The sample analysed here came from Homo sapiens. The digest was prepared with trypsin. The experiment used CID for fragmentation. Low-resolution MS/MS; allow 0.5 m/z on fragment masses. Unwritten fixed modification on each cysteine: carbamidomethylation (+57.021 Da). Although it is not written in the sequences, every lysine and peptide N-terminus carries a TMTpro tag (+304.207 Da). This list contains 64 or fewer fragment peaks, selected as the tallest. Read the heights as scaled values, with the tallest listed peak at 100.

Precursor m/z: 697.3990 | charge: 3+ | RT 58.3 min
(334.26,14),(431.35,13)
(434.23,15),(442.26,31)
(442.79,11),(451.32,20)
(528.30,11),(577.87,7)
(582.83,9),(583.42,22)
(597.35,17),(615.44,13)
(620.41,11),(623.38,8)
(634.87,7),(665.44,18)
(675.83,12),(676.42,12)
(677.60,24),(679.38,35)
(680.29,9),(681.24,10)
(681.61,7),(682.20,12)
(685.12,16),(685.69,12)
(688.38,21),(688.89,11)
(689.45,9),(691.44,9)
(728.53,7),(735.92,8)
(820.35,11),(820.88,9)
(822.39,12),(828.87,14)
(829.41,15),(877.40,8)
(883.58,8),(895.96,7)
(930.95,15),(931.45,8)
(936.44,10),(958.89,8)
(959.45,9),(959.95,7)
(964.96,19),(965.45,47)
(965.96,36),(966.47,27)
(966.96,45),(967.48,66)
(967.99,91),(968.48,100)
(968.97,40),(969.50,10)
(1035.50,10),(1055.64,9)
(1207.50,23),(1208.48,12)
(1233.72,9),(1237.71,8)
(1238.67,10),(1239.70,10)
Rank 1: EWAMNVGDKK (confidence 90%)
Precursor mass error: -2.9 ppm; Explained intensity: 18%; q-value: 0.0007; Observed mass: 2089.175 Da; Order not shown by the fragments: A3-M4, G7-D8
Fragment assignments:
442.26	y_2++
1207.50	b_8
451.32	y_1
434.23	b_1
829.41	y_9++
1208.48	b_8 isotope
822.39	b_4
528.30	y_4++
620.41	b_2
936.44	b_5
1035.50	b_6
1055.64	y_4
883.58	y_2
735.92	y_8++
634.87	y_6++
577.87	y_5++